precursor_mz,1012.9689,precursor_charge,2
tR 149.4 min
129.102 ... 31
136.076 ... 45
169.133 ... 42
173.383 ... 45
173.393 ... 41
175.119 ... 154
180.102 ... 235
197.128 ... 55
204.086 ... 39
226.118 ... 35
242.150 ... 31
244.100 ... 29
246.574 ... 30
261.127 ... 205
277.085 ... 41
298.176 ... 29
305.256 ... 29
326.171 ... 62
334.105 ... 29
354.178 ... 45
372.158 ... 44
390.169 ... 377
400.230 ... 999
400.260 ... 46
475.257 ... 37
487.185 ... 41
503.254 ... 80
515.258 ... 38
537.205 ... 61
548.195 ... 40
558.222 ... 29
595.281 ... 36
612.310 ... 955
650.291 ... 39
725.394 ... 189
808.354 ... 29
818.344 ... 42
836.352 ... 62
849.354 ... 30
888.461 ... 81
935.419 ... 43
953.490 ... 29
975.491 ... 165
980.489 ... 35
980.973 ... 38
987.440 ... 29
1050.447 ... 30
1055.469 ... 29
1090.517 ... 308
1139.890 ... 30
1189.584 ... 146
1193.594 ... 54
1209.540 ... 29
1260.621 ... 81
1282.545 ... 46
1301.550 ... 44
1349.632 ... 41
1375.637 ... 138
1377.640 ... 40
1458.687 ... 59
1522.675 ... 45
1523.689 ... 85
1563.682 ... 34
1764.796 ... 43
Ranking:
  IM(ox)ELM(ox)DAVDSYIPDPQR, 99%
Elemental formula: C86H137N21O31S2 | Matched intensity: 79% | Bond coverage: 14 of 16 | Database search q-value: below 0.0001 | Neutral mass: 2023.923 Da | Order not shown by the fragments: I1-M2, P15-Q16
Peak labels: 136.076 -> imm. Y; 175.119 -> y1; 197.128 -> b2-CH4SO; 226.118 -> internal-PQ; 261.127 -> b2; 277.085 -> internal-M(ox)E; 326.171 -> b3-CH4SO; 334.105 -> internal-M(ox)DA; 372.158 -> b3-H2O; 390.169 -> b3; 400.230 -> y3; 475.257 -> a4; 503.254 -> b4; 515.258 -> y4; 537.205 -> internal-M(ox)ELM(ox); 595.281 -> y5-NH3; 612.310 -> y5; 650.291 -> b5; 725.394 -> y6; 808.354 -> a7; 818.344 -> b7-H2O; 836.352 -> b7; 888.461 -> y7; 935.419 -> b8; 975.491 -> y8; 980.973 -> prec-CH4SO^2+; 1050.447 -> b9; 1090.517 -> y9; 1189.584 -> y10; 1260.621 -> y11; 1349.632 -> b12-CH4SO; 1375.637 -> y12; 1458.687 -> y13-CH4SO; 1522.675 -> y13; 1764.796 -> y15

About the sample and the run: Experimental condition: organism: human gut microbiota; material: fecal microbes (stool). The enzyme used for digestion was trypsin. Recorded with HCD fragmentation (instrument: Orbitrap Fusion).